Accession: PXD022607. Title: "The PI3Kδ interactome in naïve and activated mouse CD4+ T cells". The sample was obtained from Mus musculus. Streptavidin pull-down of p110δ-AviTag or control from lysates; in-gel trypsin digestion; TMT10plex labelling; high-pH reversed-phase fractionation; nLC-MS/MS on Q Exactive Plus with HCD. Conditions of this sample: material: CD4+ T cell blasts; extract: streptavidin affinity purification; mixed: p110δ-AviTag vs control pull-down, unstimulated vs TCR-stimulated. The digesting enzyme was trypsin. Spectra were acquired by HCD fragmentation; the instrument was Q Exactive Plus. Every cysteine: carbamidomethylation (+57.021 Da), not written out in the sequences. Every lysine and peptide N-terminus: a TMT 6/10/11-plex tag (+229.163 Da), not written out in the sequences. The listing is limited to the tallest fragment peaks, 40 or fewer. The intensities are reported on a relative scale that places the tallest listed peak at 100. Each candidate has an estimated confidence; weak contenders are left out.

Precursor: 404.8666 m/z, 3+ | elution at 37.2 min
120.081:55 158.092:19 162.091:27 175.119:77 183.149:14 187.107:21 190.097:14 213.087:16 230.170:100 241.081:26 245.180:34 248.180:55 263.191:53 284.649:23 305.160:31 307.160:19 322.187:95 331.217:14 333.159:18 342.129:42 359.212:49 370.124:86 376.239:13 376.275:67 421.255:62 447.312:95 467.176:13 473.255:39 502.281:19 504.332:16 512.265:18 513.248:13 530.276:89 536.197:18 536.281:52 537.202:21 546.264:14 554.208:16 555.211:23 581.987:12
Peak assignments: y1+ +R at 175.12, y2+ +F at 322.19, y3+ +V at 421.26, y4+ +D at 536.28, b1+ +E at 359.21, b2+ +N at 473.26, b3+ +G at 530.28, y1-NH3+ at 158.09, y2-NH3+ at 305.16, y5-H2O++ at 333.16, b3-H2O+ at 512.27, b3-NH3+ at 513.25, a1+ at 331.22, a3+ at 502.28, imm F at 120.08, whole tag at 230.17
Top hit: ENGM[Oxidation]DVFR
Probability correct: 0.99
Calculated monoisotopic mass: 1211.5808 Da; Intensity explained: 50%; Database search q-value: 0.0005; Precursor neutral mass: 1211.578 Da